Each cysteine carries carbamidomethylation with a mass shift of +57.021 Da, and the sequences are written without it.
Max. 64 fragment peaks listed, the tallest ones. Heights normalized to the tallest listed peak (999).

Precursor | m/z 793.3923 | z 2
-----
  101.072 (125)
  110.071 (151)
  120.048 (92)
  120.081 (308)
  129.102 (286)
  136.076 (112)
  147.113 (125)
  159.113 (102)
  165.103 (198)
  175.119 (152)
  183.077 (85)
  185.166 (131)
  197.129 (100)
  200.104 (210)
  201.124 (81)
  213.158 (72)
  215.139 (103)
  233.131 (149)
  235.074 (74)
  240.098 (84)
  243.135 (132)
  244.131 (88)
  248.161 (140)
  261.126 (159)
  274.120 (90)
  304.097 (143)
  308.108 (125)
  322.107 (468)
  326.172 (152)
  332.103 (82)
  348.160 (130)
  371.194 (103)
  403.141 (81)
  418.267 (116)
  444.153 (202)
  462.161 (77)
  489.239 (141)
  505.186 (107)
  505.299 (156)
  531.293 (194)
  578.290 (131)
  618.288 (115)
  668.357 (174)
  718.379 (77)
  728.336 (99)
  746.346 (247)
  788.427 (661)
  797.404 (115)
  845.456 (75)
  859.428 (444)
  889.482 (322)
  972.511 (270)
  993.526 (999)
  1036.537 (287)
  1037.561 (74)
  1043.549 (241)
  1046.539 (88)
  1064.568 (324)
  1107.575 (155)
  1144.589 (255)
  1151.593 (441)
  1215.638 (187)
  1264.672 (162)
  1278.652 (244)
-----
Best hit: SSM(ox)LSAPVEYSGITK
Estimated probability: 0.99
Mods: oxidation on M3; Elemental formula: C68H112N16O25S; Error: -0.3 ppm; Share of listed intensity explained: 35%; Cleavages seen: 10 of 14; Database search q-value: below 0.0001; From protein: VWFD domain-containing protein (DPMN_105036, A0A9D4H8U5); Location: 394-408; Neutral mass: 1584.770 Da
Explained peaks:
* 993.526 = y9
* 322.107 = b3
* 1151.593 = y11
* 1064.568 = y10
* 129.102 = y1-H2O
* 668.357 = y6
* 1264.672 = y12
* 505.299 = y5
* 326.172 = int. PVE
* 304.097 = b3-H2O
* 248.161 = y2
* 348.160 = int. SM(ox)L
* 147.113 = y1
* 418.267 = y4
* 797.404 = y7
* 136.076 = immonium Y
* 371.194 = b4-CH4SO

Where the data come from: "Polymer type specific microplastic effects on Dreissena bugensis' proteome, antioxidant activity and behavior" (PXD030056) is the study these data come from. Biological source: Dreissena rostriformis bugensis. Digestion of the proteins employed trypsin. Measured on Q Exactive HF-X.